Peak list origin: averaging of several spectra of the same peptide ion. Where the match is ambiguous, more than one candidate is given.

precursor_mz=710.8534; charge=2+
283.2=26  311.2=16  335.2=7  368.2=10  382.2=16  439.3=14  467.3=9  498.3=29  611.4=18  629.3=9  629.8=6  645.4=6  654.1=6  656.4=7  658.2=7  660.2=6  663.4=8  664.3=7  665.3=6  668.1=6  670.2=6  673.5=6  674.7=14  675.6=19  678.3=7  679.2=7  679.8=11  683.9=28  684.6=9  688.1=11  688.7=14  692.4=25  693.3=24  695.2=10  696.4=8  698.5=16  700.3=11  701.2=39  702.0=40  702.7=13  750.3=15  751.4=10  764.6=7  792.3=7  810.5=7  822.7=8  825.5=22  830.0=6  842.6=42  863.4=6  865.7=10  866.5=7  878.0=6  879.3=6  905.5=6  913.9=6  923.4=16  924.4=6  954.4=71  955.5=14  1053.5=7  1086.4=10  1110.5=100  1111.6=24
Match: YFGVEDVLYTSK
How sure: near certain
Runners-up: none found
Modifications: none | Monoisotopic mass: 1419.6922 Da | Cleavages seen: 8 of 11 | Protein match: Protein transport protein sec20 (sec20, O42852)
Peak identities: 283.2 is a2; 311.2 is b2; 335.2 is y3; 368.2 is b3; 439.3 is a4; 467.3 is b4; 498.3 is y4; 611.4 is y5; 629.3 is y11 2+; 692.4 is y6-H2O; 702.0 is precursor-H2O 2+; 792.3 is b7-H2O; 810.5 is b7; 825.5 is y7; 905.5 is b8-H2O; 923.4 is b8; 924.4 is b8 13C; 954.4 is y8; 955.5 is y8 13C; 1053.5 is y9; 1110.5 is y10; 1111.6 is y10 13C

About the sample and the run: The sample analysed here came from Schizosaccharomyces pombe. The fragmentation method was CID. Fragment tolerance: 0.5 m/z.